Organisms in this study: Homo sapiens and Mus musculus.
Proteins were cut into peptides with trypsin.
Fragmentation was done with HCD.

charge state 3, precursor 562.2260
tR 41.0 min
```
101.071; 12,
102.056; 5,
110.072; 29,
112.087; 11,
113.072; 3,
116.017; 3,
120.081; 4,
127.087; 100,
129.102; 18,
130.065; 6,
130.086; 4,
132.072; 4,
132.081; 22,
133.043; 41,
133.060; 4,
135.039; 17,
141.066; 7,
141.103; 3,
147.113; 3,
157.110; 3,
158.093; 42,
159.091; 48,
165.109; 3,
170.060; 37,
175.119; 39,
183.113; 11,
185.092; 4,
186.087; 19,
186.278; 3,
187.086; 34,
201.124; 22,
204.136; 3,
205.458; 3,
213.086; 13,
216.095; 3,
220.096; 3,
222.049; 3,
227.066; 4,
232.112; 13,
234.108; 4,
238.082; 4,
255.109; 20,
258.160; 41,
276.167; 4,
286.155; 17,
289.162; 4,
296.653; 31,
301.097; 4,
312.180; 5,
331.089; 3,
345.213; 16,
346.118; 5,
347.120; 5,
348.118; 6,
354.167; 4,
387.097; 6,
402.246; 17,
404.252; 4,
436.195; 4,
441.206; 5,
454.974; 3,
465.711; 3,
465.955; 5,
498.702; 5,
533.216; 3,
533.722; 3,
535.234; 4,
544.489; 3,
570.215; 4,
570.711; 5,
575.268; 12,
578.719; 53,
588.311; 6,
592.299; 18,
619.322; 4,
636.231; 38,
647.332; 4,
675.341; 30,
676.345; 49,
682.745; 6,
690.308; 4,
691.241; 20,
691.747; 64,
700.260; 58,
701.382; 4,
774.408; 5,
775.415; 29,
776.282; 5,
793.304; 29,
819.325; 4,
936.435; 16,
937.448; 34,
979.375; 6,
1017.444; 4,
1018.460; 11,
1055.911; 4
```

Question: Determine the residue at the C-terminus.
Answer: It is arginine (R).

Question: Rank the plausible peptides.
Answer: VWQDC(cam)C(cam)EDC(cam)RTR
Estimated confidence: 99%

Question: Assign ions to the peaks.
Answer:
ion	m/z
y(10)-NH3++	691.75
y(10)++	700.26
y(8)++	578.72
imm. W	159.09
y(1)-NH3+	158.09
imm. C(cam)	133.04
a(2)+	258.16
y(1)+	175.12
y(9)++	636.23
y(4)++	296.65
y(11)++	793.30
y(4)+	592.30
b(2)+	286.16
imm. Q	101.07
y(4)-NH3+	575.27
imm. R-NH3	112.09
y(7)-NH3+	979.38
y(7)++	498.70
imm. E	102.06
y(2)+	276.17
y(5)++	354.17
int DC(cam)RT	533.22
y(1)-H2O+	157.11

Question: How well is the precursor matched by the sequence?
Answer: Theoretical m/z 562.2257; mass error +0.6 ppm.

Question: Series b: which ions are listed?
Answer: b2.